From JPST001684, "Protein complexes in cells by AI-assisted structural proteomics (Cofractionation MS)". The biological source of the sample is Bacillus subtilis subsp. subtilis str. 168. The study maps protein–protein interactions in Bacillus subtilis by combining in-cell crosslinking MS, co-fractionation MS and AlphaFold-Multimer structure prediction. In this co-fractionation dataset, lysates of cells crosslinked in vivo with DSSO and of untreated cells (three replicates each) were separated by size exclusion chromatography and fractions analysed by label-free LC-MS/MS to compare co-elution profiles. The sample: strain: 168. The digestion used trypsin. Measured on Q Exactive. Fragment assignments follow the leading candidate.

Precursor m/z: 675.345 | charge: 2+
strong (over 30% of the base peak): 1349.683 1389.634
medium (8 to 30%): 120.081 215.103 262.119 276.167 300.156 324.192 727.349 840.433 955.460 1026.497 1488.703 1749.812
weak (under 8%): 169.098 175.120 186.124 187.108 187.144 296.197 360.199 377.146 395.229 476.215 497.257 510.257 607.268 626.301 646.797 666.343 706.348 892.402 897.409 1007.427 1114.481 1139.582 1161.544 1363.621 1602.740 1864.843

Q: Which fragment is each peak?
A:
| m/z | ion |
|---|---|
| 175.12 | y1 +R |
| 360.20 | y3 +GQ |
| 497.26 | y4 +H |
| 626.30 | y5 +E |
| 727.35 | y6 +T |
| 840.43 | y7 +L |
| 955.46 | y8 +D |
| 1026.50 | y9 +A |
| 1139.58 | y10 +I |
| 324.19 | b3 +[Gln->pyro-Glu]-QVI |
| 395.23 | b4 +A |
| 510.26 | b5 +D |
| 296.20 | a3 |
| 666.34 | precursor-H2O²⁺ |
| 1349.68 | precursor |
| 300.16 | int. IAD |

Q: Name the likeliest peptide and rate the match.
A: [Gln->pyro-Glu]-QVIADLTEHGQR, high

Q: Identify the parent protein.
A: GTPase Obg (obg, P20964), residues 102 to 113.

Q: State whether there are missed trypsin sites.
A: Missed sites: 0.

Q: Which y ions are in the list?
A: y1, y3, y4, y5, y6, y7, y8, y9 and y10.